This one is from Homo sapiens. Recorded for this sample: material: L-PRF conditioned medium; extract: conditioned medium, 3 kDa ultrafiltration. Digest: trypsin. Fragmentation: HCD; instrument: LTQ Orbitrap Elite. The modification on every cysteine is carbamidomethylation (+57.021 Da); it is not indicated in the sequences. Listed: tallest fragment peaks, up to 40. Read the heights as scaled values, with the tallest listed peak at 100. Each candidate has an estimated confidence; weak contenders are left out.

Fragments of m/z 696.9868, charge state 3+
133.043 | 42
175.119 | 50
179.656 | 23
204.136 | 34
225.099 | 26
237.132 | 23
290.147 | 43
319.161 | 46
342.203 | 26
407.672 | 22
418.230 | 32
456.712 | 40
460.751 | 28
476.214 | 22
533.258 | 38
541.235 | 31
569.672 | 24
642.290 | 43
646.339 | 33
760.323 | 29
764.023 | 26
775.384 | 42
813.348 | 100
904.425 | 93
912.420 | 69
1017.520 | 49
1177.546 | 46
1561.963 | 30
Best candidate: SHSASATGNVCIEEIDVDGK - confident
Precursor error: -2.1 ppm | Intensity explained: 69% | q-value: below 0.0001 | Source protein: Lamin-B1 (LMNB1, P20700) | Species: Homo sapiens | Precursor neutral mass: 2087.939 Da
Peak identities: b9 at 813.35; y8 at 904.43; b10 at 912.42; y9 at 1017.52; y10 at 1177.55; y3 at 319.16; b7 at 642.29; y7 at 775.38; immonium C(cam) at 133.04; b10^2 at 456.71; y5 at 533.26; y2 at 204.14; y6 at 646.34; y4 at 418.23; b6 at 541.24; b2 at 225.10